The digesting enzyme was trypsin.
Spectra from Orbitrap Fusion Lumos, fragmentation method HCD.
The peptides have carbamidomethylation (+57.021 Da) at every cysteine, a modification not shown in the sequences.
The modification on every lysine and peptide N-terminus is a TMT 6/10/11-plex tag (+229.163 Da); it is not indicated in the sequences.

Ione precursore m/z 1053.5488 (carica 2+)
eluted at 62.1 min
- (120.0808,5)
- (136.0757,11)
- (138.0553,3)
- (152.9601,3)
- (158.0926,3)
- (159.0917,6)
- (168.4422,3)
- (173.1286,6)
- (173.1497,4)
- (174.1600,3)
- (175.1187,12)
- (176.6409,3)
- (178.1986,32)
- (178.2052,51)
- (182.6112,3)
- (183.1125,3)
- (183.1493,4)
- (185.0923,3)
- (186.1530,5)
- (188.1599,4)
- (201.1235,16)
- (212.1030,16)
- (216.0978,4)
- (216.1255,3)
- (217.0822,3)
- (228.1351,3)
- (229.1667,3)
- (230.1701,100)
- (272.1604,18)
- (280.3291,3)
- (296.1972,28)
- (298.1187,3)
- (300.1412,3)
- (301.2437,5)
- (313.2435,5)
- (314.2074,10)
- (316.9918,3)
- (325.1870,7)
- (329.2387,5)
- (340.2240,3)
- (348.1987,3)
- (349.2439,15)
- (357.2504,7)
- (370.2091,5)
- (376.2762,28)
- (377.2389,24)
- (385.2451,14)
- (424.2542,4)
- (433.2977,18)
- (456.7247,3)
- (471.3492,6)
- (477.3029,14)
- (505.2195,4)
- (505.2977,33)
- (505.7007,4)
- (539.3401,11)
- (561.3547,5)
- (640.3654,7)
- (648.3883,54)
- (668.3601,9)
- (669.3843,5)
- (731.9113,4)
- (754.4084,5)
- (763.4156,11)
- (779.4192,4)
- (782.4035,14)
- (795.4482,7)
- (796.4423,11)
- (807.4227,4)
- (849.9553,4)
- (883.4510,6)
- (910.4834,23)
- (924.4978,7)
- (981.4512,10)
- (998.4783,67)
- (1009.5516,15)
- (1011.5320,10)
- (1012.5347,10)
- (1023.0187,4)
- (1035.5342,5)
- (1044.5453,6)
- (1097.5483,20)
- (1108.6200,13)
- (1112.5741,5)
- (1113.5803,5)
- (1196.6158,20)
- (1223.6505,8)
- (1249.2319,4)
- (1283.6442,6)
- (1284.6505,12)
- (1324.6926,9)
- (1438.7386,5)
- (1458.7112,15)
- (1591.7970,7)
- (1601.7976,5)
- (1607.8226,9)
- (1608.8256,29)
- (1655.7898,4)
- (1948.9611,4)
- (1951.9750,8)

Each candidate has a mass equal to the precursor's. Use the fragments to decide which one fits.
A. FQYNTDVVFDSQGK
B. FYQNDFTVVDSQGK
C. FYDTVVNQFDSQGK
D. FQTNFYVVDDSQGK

A

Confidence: secure
Marked peaks: y1+ 376.2762 | y2+ 433.2977 | y3+ 561.3547 | y4+ 648.3883 | y5+ 763.4156 | y6+ 910.4834 | y7+ 1009.5516 | y8+ 1108.6200 | y9+ 1223.6505 | y10+ 1324.6926 | y11+ 1438.7386 | y12+ 1601.7976 | b1+ 377.2389 | b2+ 505.2977 | b3+ 668.3601 | b4+ 782.4035 | b5+ 883.4510 | b6+ 998.4783 | b7+ 1097.5483 | b8+ 1196.6158 | b10+ 1458.7112 | b6-NH3+ 981.4512 | b12-H2O+ 1655.7898 | a1+ 349.2439 | a2+ 477.3029 | a3+ 640.3654 | a4+ 754.4084 | p-H2O++ 1044.5453 | int NT 216.0978 | int TD 217.0822 | Imm-F 120.0808 | Imm-Y 136.0757 | intact tag 230.1701